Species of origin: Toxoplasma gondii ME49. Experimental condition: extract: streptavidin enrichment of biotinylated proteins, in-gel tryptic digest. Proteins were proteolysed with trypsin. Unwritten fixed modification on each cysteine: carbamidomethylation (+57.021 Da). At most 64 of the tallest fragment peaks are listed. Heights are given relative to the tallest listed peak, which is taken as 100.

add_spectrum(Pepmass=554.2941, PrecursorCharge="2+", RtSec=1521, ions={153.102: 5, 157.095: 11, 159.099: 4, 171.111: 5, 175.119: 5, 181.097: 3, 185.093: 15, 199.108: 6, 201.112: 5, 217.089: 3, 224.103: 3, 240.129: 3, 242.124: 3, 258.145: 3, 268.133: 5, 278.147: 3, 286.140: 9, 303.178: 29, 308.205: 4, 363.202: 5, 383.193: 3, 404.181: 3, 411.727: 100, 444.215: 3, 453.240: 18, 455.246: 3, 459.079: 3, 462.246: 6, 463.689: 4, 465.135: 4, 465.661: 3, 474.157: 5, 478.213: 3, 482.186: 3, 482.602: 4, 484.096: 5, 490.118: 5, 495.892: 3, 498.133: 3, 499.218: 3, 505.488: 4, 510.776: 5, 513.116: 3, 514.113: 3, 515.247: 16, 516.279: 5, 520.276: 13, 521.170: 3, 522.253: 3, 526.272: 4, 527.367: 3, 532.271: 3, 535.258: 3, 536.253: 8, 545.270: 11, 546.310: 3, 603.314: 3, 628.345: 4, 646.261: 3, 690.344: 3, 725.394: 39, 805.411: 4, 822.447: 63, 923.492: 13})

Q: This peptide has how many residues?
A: Peptide length = 10 residues.

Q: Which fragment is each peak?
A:
mz,ion
411.73,y7(2+)
822.45,y7
725.39,y6
303.18,y2
185.09,b2
520.28,int(PPLPD)
923.49,y8
157.10,a2
286.14,b3
462.25,y8(2+)
199.11,int(PT)
363.20,y6(2+)
171.11,int(PT-28)
510.78,y9(2+)
175.12,y1
268.13,b3-18
628.35,y5
805.41,b8
258.15,a3
181.10,int(PT-18)
383.19,b4

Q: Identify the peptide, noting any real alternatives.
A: SPTPPLPDQR [high]

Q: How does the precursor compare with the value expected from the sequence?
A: Taking 554.2933 as the calculated m/z, the error equals +1.5 ppm.

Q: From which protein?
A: Uncharacterized protein (TGME49_314700, S8G2N0), residues 487 to 496.